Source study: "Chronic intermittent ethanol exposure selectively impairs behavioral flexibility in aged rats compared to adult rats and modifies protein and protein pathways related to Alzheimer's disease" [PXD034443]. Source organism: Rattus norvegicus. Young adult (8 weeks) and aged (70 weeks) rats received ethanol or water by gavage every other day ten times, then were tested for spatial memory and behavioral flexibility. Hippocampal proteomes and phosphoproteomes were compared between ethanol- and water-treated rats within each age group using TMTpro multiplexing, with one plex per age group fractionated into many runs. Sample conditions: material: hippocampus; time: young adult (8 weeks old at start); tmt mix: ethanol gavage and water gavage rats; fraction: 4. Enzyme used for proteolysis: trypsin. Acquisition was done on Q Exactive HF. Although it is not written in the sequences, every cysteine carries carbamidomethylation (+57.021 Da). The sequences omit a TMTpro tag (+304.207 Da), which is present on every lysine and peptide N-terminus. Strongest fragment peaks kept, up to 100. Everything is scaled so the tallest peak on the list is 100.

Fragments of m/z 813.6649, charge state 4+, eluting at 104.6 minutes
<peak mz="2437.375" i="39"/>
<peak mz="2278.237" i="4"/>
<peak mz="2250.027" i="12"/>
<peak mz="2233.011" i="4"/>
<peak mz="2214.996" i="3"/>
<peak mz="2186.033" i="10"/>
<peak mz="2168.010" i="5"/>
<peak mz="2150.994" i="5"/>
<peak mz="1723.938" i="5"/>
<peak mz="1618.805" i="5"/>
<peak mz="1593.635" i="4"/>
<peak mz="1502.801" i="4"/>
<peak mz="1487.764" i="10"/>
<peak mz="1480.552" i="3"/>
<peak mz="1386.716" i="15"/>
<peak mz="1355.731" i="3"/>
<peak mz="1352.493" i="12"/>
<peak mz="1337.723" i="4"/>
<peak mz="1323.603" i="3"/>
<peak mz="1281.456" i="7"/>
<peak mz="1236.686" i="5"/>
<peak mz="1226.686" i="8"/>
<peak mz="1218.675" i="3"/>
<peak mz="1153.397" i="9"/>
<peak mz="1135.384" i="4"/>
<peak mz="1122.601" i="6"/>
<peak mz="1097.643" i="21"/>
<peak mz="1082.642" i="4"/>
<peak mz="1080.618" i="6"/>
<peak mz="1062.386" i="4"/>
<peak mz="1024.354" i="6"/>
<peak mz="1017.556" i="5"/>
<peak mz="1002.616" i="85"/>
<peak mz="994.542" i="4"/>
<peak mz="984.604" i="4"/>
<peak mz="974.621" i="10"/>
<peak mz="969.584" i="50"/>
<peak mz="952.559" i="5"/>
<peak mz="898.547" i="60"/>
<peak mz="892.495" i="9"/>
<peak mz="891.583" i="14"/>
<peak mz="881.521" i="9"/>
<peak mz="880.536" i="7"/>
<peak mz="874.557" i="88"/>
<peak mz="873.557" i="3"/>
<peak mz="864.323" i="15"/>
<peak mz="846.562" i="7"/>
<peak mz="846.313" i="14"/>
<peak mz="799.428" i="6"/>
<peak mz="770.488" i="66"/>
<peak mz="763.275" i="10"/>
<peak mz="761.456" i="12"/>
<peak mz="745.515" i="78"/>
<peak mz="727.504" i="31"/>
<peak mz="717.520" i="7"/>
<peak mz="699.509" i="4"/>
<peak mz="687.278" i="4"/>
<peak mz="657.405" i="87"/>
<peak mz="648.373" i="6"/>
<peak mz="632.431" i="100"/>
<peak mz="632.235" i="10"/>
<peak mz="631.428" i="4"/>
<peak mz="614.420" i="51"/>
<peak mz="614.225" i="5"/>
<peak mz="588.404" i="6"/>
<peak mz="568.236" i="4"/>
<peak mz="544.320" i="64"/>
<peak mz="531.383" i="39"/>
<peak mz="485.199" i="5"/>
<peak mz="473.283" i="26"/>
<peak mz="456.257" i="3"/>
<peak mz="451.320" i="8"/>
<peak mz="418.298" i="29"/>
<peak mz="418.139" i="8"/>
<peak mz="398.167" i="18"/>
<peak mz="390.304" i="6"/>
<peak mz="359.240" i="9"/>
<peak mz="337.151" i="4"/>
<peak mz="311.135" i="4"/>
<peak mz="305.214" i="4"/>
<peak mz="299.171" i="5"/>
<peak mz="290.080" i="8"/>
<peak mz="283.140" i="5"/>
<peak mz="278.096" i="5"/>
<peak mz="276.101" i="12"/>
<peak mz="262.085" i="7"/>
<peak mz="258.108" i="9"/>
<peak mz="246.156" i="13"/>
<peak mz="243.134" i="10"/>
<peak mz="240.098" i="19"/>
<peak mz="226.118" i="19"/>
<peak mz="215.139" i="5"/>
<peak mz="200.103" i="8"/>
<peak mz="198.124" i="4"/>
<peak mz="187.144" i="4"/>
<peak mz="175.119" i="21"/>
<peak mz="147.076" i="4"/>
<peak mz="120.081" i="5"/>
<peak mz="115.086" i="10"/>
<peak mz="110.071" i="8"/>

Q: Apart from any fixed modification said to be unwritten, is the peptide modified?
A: Affirmative: oxidation on M12.

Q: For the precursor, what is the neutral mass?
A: 3250.630 Da, found by subtracting 1.00728 from the m/z and multiplying the difference by 4.

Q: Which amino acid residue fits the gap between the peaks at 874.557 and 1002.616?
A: Taking the difference yields 128.059, in agreement with glutamine (Q), residue mass 128.059.

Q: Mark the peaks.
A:
* 175.119 = y1+
* 187.144 = internal LT-CO
* 198.124 = internal QP-CO
* 200.103 = internal QA
* 215.139 = internal LT
* 226.118 = internal QP
* 240.098 = internal EQ-H2O
* 243.134 = internal LE
* 246.156 = y2+
* 258.108 = internal EQ
* 262.085 = internal TC
* 283.140 = internal PQG
* 290.080 = internal CE
* 299.171 = internal LAN
* 305.214 = whole tag
* 359.240 = y3+
* 390.304 = a1+
* 398.167 = internal PQGD
* 418.139 = internal CEQ
* 418.298 = b1+
* 456.257 = y4-NH3+
* 473.283 = y4+
* 485.199 = internal PQGDS
* 531.383 = b2+
* 544.320 = y5+
* 614.420 = b3-H2O+
* 632.235 = internal PQGDSM(ox)
* 632.431 = b3+
* 657.405 = y6+
* 717.520 = a4+
* 727.504 = b4-H2O+
* 745.515 = b4+
* 770.488 = y7+
* 846.562 = a5+
* 874.557 = b5+
* 881.521 = y8-NH3+
* 898.547 = y8+
* 952.559 = y9-NH3+
* 969.584 = y9+
* 974.621 = a6+
* 984.604 = b6-H2O+
* 1002.616 = b6+
* 1080.618 = y10-NH3+
* 1082.642 = b7-NH3+
* 1097.643 = y10+
* 1226.686 = y11+
* 1386.716 = y12+
* 1487.764 = y13+
* 1618.805 = y14+
* 2186.033 = y20-CH4SO+
* 2233.011 = y20-NH3+
* 2250.027 = y20+

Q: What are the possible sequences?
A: LLTLEQPQGDSM(ox)MTCEQAQLLANLAR
How sure: 85%
Lower-ranked matches: LLTLEQPQGDSMM(ox)TCEQAQLLANLAR (confidence 10%)
Localization is not certain.

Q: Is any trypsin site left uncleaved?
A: It has none.

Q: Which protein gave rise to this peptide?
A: Catechol-O-methyltransferase domain containing 1 (Predicted), isoform CRA_b (Comtd1_predicted, A6KKT6), residues 74 to 99 (shared; other genes: 1).

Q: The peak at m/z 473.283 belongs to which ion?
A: At m/z 473.283 the ion is y4+, which denotes the last 4 residues (NLAR), charge 1+.